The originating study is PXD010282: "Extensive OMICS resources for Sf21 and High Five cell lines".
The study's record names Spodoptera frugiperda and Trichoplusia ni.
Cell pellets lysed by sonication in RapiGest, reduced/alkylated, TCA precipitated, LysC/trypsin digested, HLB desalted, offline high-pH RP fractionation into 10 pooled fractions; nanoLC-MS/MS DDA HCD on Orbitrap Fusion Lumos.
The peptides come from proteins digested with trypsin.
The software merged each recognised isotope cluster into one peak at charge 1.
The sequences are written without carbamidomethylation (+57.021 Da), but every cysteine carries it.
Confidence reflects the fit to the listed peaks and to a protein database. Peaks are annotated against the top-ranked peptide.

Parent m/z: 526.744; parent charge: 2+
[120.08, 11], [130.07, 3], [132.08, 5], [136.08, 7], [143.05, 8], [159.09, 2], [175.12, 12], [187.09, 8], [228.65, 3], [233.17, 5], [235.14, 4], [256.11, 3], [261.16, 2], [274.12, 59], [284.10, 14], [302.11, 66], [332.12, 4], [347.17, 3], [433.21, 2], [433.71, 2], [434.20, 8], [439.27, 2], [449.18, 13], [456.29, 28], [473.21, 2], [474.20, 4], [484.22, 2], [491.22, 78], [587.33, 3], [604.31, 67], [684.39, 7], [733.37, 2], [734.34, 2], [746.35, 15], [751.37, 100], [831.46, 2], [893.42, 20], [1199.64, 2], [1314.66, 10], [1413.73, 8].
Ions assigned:
ion	m/z
y1 +R	175.12
y3 +GD	347.17
y4 +S	434.20
y5 +G	491.22
y6 +L	604.31
y7 +F	751.37
b2 +DW	302.11
b3 +F	449.18
y5-H2O	473.21
y5-NH3	474.20
y7-H2O	733.37
y7-NH3	734.34
b2-H2O	284.10
a2	274.12
int. FL-CO	233.17
int. FL	261.16
immonium F	120.08
immonium W	159.09
Peptide candidates: {"DWFLGSGDR": "99%"}
Modifications: none
Elemental formula: C47H65N13O15
Theoretical neutral mass: 1051.4723 Da
Share of listed intensity explained: 75%